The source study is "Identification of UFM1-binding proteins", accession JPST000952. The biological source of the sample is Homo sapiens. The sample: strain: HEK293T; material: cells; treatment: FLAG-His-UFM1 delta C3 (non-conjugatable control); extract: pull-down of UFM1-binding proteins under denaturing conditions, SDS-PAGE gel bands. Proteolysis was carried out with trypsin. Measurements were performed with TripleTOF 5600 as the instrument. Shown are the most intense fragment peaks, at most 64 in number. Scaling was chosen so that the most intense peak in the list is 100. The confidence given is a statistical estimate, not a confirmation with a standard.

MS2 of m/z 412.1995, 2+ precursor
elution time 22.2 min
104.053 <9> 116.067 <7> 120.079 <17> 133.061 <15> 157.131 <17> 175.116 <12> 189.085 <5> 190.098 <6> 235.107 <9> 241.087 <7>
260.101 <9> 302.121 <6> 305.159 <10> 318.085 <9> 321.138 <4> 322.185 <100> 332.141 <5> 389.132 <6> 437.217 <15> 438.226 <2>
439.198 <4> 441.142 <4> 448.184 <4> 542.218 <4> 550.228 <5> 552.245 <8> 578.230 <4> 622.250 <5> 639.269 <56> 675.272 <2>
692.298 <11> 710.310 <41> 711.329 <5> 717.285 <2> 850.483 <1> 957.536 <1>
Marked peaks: 175.12 is y_1 +R | 322.19 is y_2 +F | 437.22 is y_3 +D | 552.25 is y_4 +D | 639.27 is y_5 +S | 710.31 is y_6 +A | 305.16 is y_2-NH3 | 622.25 is y_5-NH3 | 692.30 is y_6-H2O | 157.13 is a_2 | 389.13 is int(ASDD) | 120.08 is immonium F
Putative peptide: LASDDFR
Match confidence: near certain
Alternative assignments: none found
Formula: C35H54N10O13; Explained intensity: 69%; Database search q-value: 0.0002; Observed mass: 822.384 Da